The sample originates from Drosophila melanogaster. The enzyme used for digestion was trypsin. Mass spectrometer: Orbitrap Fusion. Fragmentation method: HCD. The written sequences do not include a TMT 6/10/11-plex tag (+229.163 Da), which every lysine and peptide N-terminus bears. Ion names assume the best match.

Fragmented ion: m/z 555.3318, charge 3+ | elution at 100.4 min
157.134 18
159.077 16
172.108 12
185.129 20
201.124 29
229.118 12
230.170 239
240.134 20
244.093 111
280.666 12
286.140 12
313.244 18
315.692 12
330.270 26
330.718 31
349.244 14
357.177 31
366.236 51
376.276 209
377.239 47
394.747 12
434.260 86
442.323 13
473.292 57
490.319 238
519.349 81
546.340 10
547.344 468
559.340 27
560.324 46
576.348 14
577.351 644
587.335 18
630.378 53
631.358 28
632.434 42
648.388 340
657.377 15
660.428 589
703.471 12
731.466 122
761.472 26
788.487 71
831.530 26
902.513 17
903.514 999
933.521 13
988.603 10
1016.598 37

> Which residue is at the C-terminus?
K, that is, lysine.

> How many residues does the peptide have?
It contains 12 residues.

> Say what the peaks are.
internal LA-CO 157.134, internal AS 159.077, internal LA 185.129, internal DL-CO 201.124, internal DL 229.118, cleaved tag 230.170, internal AGD 244.093, y3-NH3^2+ 280.666, internal GDL 286.140, y4-H2O^2+ 315.692, a1 349.244, internal LAGD 357.177, y1 376.276, b1 377.239, b2 434.260, y2-NH3 473.292, y2 490.319, a3 519.349, b3 547.344, y3-H2O 559.340, y3-NH3 560.324, y3 577.351, y4-H2O 630.378, y4-NH3 631.358, a4 632.434, y4 648.388, b4 660.428, a5 703.471, b5 731.466, y5 761.472, b6 788.487, b7 903.514, y7 933.521, a8 988.603, b8 1016.598

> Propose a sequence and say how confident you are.
FGLLAGDLASNK (99%)

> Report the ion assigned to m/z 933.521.
m/z 933.521 is assigned as y7, that is, the last 7 residues (GDLASNK), charge 1+.